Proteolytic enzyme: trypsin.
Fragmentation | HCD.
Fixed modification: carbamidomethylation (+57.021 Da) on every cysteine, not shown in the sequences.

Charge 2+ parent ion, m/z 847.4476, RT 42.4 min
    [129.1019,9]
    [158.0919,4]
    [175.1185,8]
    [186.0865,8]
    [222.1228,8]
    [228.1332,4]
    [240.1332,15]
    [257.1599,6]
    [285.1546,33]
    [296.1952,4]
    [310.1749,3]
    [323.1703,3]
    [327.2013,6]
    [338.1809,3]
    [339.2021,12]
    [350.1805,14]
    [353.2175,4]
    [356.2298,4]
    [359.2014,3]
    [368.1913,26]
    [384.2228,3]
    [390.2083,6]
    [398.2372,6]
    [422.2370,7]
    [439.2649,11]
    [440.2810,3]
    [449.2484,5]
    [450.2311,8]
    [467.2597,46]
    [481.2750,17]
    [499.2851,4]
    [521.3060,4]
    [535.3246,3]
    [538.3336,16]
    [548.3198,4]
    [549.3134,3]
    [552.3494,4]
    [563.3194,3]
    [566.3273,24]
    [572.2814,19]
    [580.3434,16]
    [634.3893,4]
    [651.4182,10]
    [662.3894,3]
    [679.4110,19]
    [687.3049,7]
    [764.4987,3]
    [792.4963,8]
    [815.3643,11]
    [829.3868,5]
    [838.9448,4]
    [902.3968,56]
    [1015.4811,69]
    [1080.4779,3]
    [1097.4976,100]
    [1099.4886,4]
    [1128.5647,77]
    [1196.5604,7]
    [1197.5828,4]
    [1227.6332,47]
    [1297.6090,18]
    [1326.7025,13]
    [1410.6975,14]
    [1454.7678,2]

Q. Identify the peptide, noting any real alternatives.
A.
- [Gln->pyro-Glu]-QKQVVILSQDSFYR (confidence 99%)

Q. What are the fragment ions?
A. {"y9": 1128.5647, "y8": 1015.4811, "y7": 902.3968, "y10": 1227.6332, "b4": 467.2597, "b3": 368.1913, "b5": 566.3273, "y4": 572.2814, "b6": 679.4110, "a5": 538.3336, "b2": 240.1332, "b3-H2O": 350.1805, "y11": 1326.7025, "a4": 439.2649, "y6": 815.3643, "a6": 651.4182, "b4-NH3": 450.2311, "y1": 175.1185, "b2-H2O": 222.1228, "b7": 792.4963, "y5": 687.3049, "int KQ": 257.1599, "int QVV": 327.2013, "b4-H2O": 449.2484, "y1-NH3": 158.0919, "b5-H2O": 548.3198, "int KQV": 356.2298, "int QV": 228.1332, "b6-NH3": 662.3894, "y2": 338.1809, "a7": 764.4987, "y12": 1454.7678}

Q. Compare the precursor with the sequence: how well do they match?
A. Expected m/z 847.4490; deviation -1.7 ppm.